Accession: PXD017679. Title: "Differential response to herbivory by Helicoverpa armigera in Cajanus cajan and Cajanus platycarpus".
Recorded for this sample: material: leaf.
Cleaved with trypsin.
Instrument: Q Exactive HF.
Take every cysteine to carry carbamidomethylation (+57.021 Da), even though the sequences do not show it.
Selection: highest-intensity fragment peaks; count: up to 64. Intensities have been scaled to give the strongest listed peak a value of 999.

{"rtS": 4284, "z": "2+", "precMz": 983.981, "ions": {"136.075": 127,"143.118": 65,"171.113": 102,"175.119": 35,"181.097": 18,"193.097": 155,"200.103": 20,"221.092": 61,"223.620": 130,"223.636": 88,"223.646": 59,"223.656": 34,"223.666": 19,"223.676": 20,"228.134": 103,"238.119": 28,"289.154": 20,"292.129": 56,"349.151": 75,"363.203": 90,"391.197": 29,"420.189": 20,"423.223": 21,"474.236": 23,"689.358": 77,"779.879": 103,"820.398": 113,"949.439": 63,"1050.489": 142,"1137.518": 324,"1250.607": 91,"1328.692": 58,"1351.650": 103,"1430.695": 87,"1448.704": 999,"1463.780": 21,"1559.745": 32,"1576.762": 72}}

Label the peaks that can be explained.
y1 (175.119), y6 (689.358), y7 (820.398), y8 (949.439), y9 (1050.489), y10 (1137.518), y11 (1250.607), y12 (1351.650), y13 (1448.704), y14 (1576.762), b2 (171.113), b3 (228.134), b4 (391.197), y13-H2O (1430.695), y14-NH3 (1559.745), y14-H2O^2+ (779.879), a2 (143.118), a4 (363.203), internal-GY-CO (193.097), internal-GY (221.092), internal-YQ (292.129), internal-GYQ (349.151), immonium Y (136.075)

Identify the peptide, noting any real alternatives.
AVGYQPTLSTEMGSLQER, very high

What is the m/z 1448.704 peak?
The peak at m/z 1448.704 is assigned to y13, which represents the last 13 residues (PTLSTEMGSLQER), charge 1+.

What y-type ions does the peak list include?
y1, y6, y7, y8, y9, y10, y11, y12, y13 and y14.